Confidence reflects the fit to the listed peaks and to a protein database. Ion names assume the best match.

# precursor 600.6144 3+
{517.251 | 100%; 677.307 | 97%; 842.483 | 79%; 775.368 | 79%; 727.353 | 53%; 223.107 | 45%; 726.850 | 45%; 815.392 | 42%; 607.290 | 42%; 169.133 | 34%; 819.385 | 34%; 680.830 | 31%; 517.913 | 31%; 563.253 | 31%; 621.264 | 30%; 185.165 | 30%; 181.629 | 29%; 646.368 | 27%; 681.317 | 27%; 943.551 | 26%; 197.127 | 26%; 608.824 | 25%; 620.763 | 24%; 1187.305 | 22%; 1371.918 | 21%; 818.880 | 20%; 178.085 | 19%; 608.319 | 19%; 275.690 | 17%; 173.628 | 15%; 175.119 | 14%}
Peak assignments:
  175.119 y1
  223.107 a2
  517.251 y13 3+
  563.253 y9 2+
  620.763 y10 2+
  621.264 y10 2+ isotope
  677.307 y11 2+
  726.850 y12 2+
  727.353 y6
  775.368 y13 2+
  818.880 y14 2+
  819.385 y14 2+ isotope
Match: YSPVLDC(cam)HTAHIAC(cam)R [almost certain]
Chemical formula: C76H118N24O23S2 | Monoisotopic mass: 1798.8243 Da | Share of listed intensity explained: 50% | Protein match: Elongation factor 1-alpha (TEF1, P02994) | Location: 355-369 | Taxon: Saccharomyces cerevisiae | Measured neutral mass: 1798.821 Da | Specificity: one end was not made by the enzyme | Residues whose order the peaks leave open: C7-T9, A10-C14

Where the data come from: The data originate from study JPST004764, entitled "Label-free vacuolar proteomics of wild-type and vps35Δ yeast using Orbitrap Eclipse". Species of origin: Saccharomyces cerevisiae. Experimental condition: strain: BY4741; material: isolated vacuoles; genotype: vps35 deletion; time: stationary phase. Enzyme used for proteolysis: trypsin. Instrument = Orbitrap Eclipse; fragmentation = HCD.